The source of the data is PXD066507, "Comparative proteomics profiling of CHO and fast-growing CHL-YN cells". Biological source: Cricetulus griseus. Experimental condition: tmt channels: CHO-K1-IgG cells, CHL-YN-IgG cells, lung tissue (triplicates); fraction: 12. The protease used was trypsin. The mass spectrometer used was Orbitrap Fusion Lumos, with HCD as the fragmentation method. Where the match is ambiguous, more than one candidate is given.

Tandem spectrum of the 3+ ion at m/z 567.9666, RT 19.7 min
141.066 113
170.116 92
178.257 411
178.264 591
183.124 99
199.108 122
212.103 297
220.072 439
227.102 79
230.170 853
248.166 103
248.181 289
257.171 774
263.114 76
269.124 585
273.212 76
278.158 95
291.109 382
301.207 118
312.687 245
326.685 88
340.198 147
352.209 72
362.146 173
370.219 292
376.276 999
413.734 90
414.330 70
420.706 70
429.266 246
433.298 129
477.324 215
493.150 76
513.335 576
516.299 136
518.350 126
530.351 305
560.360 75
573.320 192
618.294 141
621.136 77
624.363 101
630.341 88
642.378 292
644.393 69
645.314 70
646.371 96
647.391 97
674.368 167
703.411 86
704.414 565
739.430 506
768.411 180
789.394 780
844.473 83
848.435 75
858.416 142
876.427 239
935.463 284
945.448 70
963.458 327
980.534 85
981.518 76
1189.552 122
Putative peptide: (+229.16)-AQSGTDSSPEHK(+229.16)
ID confidence: confident
Runners-up: nothing close
Monoisotopic mass: 1700.8735 Da | Explained intensity: 54% | Neutral mass: 1700.878 Da | Order taken from the database: none
Interpreted peaks:
376.276  y1
513.335  y2
257.171  y2^2
642.378  y3
739.430  y4
370.219  y4^2
413.734  y5^2
301.207  b1
429.266  b2
516.299  b3
573.320  b4
674.368  b5
789.394  b6
876.427  b7
963.458  b8
1189.552  b10
624.363  y3-H2O
312.687  y3-H2O^2
858.416  b7-H2O
945.448  b8-H2O
273.212  a1
646.371  a5
848.435  a7
935.463  a8
199.108  internal PE-CO
227.102  internal PE
230.170  intact tag